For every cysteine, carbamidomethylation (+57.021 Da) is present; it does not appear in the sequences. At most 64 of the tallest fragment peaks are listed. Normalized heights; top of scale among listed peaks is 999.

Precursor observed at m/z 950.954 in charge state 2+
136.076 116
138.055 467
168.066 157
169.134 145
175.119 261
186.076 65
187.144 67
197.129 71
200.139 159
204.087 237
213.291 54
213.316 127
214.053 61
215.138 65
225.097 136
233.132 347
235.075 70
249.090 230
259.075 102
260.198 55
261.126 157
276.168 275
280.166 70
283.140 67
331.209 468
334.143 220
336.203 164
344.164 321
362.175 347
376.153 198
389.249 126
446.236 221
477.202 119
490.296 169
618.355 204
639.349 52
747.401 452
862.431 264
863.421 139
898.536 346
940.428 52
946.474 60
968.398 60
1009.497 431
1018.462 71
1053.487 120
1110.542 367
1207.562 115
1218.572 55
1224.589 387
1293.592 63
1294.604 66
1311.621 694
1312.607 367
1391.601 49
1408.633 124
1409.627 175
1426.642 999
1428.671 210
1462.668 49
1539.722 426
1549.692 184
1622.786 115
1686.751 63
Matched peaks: {"y1": 175.12, "a2": 187.14, "b2-H2O": 197.13, "b2": 215.14, "int. M[Oxidation]I-CO": 233.13, "int. TM[Oxidation]": 249.09, "int. M[Oxidation]I": 261.13, "y2": 276.17, "b3-H2O": 344.16, "b3": 362.18, "int. M[Oxidation]ID": 376.15, "y3": 389.25, "int. TM[Oxidation]ID": 477.20, "y4": 490.30, "y5": 618.36, "y6": 747.40, "y7": 862.43, "y8": 1009.50, "y9": 1110.54, "y10-NH3": 1207.56, "y10": 1224.59, "y11-H2O": 1293.59, "y11-NH3": 1294.60, "y11": 1311.62, "y12-H2O": 1408.63, "y12-NH3": 1409.63, "y12": 1426.64, "y13": 1539.72, "y14": 1686.75}
What it could be:
1. LTM[Oxidation]IDSNTFDEQTITR, probability 99%
Mods: oxidation on M3
Molecular formula: C79H129N21O31S
Theoretical neutral mass: 1899.8884 Da
Backbone bonds with an ion: 14 of 15
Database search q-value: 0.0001
Organism: Dreissena polymorpha
Measured neutral mass: 1899.893 Da

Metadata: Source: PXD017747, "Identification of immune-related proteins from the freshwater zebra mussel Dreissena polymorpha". Taxon: Dreissena polymorpha. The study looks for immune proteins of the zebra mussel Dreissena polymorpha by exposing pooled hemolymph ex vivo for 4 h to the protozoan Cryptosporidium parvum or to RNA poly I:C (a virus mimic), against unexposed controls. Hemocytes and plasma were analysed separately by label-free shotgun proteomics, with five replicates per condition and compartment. The protease here was trypsin. MS used: Q Exactive HF.